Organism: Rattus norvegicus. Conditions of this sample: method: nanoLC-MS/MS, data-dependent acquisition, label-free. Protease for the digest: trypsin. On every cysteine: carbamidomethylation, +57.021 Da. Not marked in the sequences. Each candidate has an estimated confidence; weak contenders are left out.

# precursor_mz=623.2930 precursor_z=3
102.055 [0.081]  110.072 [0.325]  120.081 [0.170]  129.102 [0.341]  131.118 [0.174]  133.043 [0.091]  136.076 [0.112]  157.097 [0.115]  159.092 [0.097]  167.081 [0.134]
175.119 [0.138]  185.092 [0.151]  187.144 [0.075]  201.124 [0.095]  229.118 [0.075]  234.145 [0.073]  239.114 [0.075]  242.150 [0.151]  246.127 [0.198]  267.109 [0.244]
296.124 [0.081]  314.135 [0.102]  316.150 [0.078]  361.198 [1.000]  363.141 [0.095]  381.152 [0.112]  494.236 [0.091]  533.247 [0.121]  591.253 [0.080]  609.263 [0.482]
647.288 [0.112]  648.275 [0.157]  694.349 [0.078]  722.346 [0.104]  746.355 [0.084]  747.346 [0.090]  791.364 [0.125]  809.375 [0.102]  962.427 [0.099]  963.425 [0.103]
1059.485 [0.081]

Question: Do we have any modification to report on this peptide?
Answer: None to report.

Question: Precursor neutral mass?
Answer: Mass (neutral) 1866.857 Da, computed as (m/z − 1.00728) × 3.

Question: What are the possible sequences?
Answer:
1. HENLDISPSEVNGDWR (confidence 0.99)

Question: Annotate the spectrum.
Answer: 361.198 [y2], 609.263 [b5], 110.072 [immonium H], 267.109 [b2], 185.092 [int SP], 175.119 [y1], 167.081 [int SP-H2O], 791.364 [b7-H2O], 533.247 [y4], 157.097 [int SP-CO], 647.288 [y5], 381.152 [b3], 722.346 [b6], 963.425 [y8 iso1], 314.135 [int PSE], 809.375 [b7], 962.427 [y8], 159.092 [immonium W], 201.124 [int IS], 363.141 [b3-H2O], 494.236 [b4], 746.355 [y6], 1059.485 [y9], 102.055 [immonium E], 296.124 [int PSE-H2O], 591.253 [b5-H2O], 316.150 [int DIS], 694.349 [a6], 239.114 [a2], 229.118 [int LD]

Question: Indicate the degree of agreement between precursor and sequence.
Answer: Against the calculated m/z of 623.2905, the error is +4.0 ppm.

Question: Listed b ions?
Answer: b2, b3, b4, b5, b6 and b7.

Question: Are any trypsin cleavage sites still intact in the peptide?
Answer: None were missed.

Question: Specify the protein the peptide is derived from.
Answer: Odorant-binding protein (Obp1f, P08937), residues 18 to 33.